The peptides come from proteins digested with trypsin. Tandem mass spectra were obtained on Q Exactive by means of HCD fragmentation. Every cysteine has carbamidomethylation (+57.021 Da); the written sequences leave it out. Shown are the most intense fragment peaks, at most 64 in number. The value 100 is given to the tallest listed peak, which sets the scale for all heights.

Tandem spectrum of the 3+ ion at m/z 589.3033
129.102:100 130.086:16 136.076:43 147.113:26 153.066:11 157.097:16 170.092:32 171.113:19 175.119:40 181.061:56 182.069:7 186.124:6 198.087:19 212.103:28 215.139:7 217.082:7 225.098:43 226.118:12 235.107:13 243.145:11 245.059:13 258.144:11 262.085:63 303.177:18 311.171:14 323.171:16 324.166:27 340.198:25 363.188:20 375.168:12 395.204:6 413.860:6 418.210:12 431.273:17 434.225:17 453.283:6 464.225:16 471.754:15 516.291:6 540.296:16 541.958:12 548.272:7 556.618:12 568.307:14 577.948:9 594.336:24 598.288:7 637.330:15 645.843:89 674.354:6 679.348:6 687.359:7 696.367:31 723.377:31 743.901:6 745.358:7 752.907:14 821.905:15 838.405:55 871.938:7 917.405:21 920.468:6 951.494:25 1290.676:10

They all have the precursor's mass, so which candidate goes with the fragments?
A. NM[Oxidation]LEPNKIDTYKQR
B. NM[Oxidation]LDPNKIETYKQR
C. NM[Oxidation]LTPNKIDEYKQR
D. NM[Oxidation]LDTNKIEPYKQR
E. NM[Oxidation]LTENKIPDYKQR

C, namely NM[Oxidation]LTPNKIDEYKQR. b and y ions matched: 8 for A, 8 for B, 14 for C, 8 for D and 10 for E.

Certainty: high
Marked peaks: 136.076 Imm-Y; 175.119 y1; 198.087 b2-CH4SO; 212.103 internal-PN; 215.139 internal-LT; 243.145 internal-NK; 245.059 b2-NH3; 262.085 b2; 303.177 y2; 311.171 b3-CH4SO; 340.198 internal-PNK; 375.168 b3; 431.273 y3; 453.283 internal-PNKI; 540.296 y8^2; 568.307 internal-PNKID; 594.336 y4; 637.330 y10-NH3^2; 645.843 y10^2; 687.359 y11-H2O^2; 696.367 y11^2; 723.377 y5; 743.901 y12-H2O^2; 752.907 y12^2; 838.405 y6; 951.494 y7; 1290.676 y10